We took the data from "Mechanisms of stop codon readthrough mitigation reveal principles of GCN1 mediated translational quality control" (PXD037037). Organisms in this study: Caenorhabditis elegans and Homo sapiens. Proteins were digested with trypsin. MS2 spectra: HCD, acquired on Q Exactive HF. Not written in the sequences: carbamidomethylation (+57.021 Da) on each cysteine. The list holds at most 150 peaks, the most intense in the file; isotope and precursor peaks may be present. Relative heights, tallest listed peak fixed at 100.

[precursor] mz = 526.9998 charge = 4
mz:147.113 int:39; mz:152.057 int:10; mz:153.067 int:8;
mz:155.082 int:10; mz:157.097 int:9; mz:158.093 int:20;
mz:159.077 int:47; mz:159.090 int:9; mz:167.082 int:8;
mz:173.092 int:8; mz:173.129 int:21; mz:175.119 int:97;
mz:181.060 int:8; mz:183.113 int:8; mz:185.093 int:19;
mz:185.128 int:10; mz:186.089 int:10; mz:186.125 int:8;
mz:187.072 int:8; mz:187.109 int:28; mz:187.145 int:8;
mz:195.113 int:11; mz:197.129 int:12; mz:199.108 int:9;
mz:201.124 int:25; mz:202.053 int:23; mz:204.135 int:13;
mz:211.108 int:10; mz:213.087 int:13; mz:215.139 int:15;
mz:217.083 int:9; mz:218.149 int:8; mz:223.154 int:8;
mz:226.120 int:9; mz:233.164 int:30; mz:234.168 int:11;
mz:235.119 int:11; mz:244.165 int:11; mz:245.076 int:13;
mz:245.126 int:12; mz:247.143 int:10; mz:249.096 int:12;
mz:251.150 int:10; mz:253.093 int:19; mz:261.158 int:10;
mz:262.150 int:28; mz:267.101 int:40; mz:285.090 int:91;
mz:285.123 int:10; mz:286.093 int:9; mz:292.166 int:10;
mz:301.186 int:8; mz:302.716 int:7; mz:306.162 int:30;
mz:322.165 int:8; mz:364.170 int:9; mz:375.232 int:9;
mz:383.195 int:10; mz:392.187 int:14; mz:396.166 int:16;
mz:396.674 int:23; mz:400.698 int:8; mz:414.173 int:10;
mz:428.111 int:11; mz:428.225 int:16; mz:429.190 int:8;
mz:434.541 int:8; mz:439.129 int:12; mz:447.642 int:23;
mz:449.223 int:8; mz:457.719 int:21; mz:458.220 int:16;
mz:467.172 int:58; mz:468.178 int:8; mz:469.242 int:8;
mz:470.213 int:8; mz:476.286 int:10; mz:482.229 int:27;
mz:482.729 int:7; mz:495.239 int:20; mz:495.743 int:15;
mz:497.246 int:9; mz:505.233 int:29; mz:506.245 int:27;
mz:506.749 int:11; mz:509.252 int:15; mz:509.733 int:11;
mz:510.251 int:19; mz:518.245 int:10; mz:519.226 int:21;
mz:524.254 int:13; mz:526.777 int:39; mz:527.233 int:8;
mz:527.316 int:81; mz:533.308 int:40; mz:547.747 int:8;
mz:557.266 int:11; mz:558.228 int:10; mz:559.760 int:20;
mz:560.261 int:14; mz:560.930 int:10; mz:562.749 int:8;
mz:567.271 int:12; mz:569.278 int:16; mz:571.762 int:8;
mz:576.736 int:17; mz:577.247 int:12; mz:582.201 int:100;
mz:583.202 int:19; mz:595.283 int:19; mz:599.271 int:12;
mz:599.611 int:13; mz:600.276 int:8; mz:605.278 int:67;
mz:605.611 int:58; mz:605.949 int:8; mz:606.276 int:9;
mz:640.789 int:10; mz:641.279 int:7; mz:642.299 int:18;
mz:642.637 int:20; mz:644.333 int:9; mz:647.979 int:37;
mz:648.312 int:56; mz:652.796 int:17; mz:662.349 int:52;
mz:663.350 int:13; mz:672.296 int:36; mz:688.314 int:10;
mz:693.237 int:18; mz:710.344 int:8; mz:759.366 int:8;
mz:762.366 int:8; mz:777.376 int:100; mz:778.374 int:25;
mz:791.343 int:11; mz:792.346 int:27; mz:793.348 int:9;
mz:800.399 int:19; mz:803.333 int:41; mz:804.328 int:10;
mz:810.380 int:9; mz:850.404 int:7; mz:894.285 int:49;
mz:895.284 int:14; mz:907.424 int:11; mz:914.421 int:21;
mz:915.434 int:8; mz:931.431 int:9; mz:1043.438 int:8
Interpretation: YKDEVRGDMPHDEGTLSR 0.99
Modifications: none; Elemental formula: C87H137N27O32S; Calculated monoisotopic mass: 2103.9644 Da; Backbone bonds with an ion: 12 of 17; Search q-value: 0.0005; Observed mass: 2103.970 Da
Ions assigned: y(7) at 777.38 | y(1) at 175.12 | y(16)(3+) at 605.28 | y(16)(3+) isotope at 605.61 | y(17)(3+) isotope at 648.31 | y(6) at 662.35 | y(5) at 533.31 | y(17)(3+) at 647.98 | y(2) at 262.15 | y(9)(2+) at 506.25 | b(8)(2+) at 482.23 | y(7) isotope at 778.37 | y(8) at 914.42 | y(8)(2+) at 457.72 | y(1)-NH3 at 158.09 | VRGD internal at 428.23 | y(8)(2+) isotope at 458.22 | y(6) isotope at 663.35 | y(2)-NH3 at 245.13 | y(16)(2+) at 907.42 | y(9)(2+) isotope at 506.75 | b(2) at 292.17 | y(4) at 476.29 | y(6)-H2O at 644.33 | y(3) at 375.23 | y(9)-H2O(2+) at 497.25 | y(16)(3+) 2nd isotope at 605.95 | y(7)-H2O at 759.37 | b(9)(2+) at 547.75 | y(10)(2+) at 571.76 | b(8)(2+) isotope at 482.73